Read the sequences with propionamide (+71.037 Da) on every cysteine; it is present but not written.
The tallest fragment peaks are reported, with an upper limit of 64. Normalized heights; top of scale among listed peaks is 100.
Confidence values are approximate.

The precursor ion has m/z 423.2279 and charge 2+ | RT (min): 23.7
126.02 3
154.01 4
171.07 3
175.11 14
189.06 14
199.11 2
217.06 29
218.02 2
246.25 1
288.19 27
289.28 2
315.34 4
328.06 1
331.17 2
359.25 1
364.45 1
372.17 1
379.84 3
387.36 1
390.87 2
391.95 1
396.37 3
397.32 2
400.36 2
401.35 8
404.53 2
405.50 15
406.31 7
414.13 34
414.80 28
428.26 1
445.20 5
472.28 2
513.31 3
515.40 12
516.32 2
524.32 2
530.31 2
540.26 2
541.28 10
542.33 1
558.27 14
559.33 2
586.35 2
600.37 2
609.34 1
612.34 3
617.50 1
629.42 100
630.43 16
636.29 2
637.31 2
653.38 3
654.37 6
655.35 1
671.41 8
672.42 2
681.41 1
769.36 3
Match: SENNIIR
Match probability: 99%
Formula: C34H60N12O13 | Theoretical neutral mass: 844.4403 Da | Bond coverage: 6 of 6 | Protein match: Sporulation protein (CD630_27170, Q183F0) | Residues: 5-11 | Observed mass: 844.441 Da
Ions assigned:
- 175.11: y1+
- 189.06: a2+
- 217.06: b2+
- 288.19: y2+
- 315.34: y5++
- 379.84: y6++
- 401.35: y3+
- 414.13: precursor-H2O++
- 445.20: b4+
- 515.40: y4+
- 516.32: y4+ isotope
- 540.26: b5-H2O+
- 541.28: b5-NH3+
- 542.33: b5-NH3+ isotope
- 558.27: b5+
- 559.33: b5+ isotope
- 612.34: y5-NH3+
- 629.42: y5+
- 630.43: y5+ isotope
- 653.38: b6-H2O+
- 654.37: b6-NH3+
- 655.35: b6-NH3+ isotope
- 671.41: b6+
- 672.42: b6+ isotope

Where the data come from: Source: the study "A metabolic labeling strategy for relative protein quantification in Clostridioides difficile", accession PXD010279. Sampled organism(s): Clostridioides difficile 630. Recorded for this sample: strain: 630Δerm; material: cells; extract: cytosolic protein fraction; medium: brain heart infusion (BHI) complex medium; time: late exponential phase; internal standard: 15N-labelled cells grown on 15N-CDCM. Digestion enzyme: trypsin. Recorded with CID fragmentation (instrument: LTQ Orbitrap Velos). Fragment m/z values are accurate only to about 0.5.